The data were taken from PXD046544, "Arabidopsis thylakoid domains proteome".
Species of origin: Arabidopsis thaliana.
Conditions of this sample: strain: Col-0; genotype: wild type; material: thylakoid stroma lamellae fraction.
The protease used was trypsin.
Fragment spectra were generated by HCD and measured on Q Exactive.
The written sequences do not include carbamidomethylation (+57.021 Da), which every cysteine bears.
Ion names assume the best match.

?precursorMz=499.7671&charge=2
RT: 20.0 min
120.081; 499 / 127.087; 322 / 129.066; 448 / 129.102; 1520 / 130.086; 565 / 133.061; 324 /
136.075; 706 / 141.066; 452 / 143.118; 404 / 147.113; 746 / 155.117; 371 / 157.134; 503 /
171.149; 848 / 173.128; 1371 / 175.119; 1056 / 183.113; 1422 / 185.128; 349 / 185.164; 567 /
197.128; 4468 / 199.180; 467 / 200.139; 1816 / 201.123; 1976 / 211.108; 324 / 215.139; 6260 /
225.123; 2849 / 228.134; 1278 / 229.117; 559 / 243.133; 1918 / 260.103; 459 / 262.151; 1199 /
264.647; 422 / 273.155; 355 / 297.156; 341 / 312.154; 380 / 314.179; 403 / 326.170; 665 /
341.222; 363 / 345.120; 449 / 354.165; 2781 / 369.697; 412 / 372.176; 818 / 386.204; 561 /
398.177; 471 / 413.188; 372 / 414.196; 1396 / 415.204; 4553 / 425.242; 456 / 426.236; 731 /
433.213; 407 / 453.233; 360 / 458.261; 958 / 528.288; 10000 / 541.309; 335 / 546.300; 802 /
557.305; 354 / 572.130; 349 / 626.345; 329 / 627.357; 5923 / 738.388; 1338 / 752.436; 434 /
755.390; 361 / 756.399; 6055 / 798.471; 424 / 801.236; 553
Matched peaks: 528.288 -> y4 | 215.139 -> a2 | 756.399 -> y6 | 627.357 -> y5 | 415.204 -> y3 | 225.123 -> b2-H2O | 354.165 -> b3-H2O | 201.123 -> int EV-CO | 243.133 -> b2 | 738.388 -> y6-H2O | 262.151 -> y2 | 175.119 -> y1 | 372.176 -> b3 | 426.236 -> y7-H2O++ | 229.117 -> int EV | 398.177 -> y3-NH3 | 264.647 -> y4++ | 369.697 -> y6-H2O++ | 314.179 -> y5++ | 453.233 -> b4-H2O | 211.108 -> int EV-H2O
Possible peptides: {"ELEVIH[+15.9949]SR": "90%"}
Elemental formula: C42H71N13O15
Calculated mass: 997.5193 Da
Cleavages seen: 6 of 7
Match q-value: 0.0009
Precursor neutral mass: 997.520 Da